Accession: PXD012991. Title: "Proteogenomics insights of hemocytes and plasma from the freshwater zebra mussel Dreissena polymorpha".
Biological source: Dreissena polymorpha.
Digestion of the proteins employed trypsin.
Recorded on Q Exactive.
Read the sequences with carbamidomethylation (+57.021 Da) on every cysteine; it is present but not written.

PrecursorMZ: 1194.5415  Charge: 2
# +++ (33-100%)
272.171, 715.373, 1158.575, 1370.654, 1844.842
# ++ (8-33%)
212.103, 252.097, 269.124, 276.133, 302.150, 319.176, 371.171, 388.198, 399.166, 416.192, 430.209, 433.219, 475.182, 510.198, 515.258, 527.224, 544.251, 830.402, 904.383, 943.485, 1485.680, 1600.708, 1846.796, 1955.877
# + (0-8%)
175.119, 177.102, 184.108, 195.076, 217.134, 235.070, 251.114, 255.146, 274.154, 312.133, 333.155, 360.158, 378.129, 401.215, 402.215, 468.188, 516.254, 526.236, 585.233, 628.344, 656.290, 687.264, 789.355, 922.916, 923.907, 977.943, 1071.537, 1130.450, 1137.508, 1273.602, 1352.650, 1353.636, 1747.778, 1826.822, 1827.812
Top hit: NPGFQPFDDPDSQIDSLNEPR
Confidence: 99%
Could also be: nothing close
Modified residues: none
Calculated mass: 2387.0666 Da
Mass error: +0.8 ppm
Cleavages seen: 19 of 20
Marked peaks: 175.12 is y1+, 184.11 is a2+, 195.08 is b2-NH3+, 212.10 is b2+, 251.11 is b3-H2O+, 252.10 is b3-NH3+, 255.15 is y2-NH3+, 269.12 is b3+, 272.17 is y2+, 276.13 is internal FQ, 302.15 is internal PGF, 333.16 is internal GFQ, 360.16 is internal PFD, 378.13 is internal FDD, 388.20 is a4+, 399.17 is b4-NH3+, 401.22 is y3+, 416.19 is b4+, 430.21 is internal PGFQ, 475.18 is internal PFDD, 515.26 is y4+, 516.25 is a5+, 526.24 is b5-H2O+, 527.22 is b5-NH3+, 544.25 is b5+, 628.34 is y5+, 656.29 is internal PDSQID, 687.26 is internal PFDDPD, 715.37 is y6+, 830.40 is y7+, 922.92 is y16++, 943.49 is y8+, 977.94 is y17-H2O++, 1071.54 is y9+, 1158.58 is y10+, 1273.60 is y11+, 1352.65 is y12-H2O+, 1353.64 is y12-NH3+, 1370.65 is y12+, 1485.68 is y13+, 1600.71 is y14+, 1747.78 is y15+, 1826.82 is y16-H2O+, 1827.81 is y16-NH3+, 1844.84 is y16+, 1955.88 is y17-NH3+